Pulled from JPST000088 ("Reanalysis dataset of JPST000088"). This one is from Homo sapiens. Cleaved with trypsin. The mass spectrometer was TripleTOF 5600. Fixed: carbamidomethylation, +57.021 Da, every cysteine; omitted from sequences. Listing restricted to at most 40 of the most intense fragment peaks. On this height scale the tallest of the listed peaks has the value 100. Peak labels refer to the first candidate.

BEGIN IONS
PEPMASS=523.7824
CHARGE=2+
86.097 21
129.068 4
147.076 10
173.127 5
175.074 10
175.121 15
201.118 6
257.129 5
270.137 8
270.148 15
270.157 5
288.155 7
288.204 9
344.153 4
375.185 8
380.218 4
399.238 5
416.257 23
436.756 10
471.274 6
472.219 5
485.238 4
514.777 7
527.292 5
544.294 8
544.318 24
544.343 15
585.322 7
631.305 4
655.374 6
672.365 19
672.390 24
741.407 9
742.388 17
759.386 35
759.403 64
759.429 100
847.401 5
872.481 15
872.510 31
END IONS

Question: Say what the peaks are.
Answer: 86.097 -> immonium L/I | 147.076 -> a2 | 175.074 -> b2 | 175.121 -> y1 | 270.148 -> b3-H2O | 288.155 -> b3 | 288.204 -> y2 | 375.185 -> b4 | 399.238 -> y3-NH3 | 416.257 -> y3 | 436.756 -> y7++ | 485.238 -> b5-H2O | 514.777 -> prec-H2O++ | 527.292 -> y4-NH3 | 544.318 -> y4 | 631.305 -> b6 | 672.390 -> y5 | 741.407 -> y6-H2O | 742.388 -> y6-NH3 | 759.403 -> y6 | 872.481 -> y7

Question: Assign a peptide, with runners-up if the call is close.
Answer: SSLSQQQLR
Conf.: 99%
Other candidates: none found

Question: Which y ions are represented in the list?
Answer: y1, y2, y3, y4, y5, y6 and y7.

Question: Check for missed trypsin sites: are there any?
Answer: No site was missed.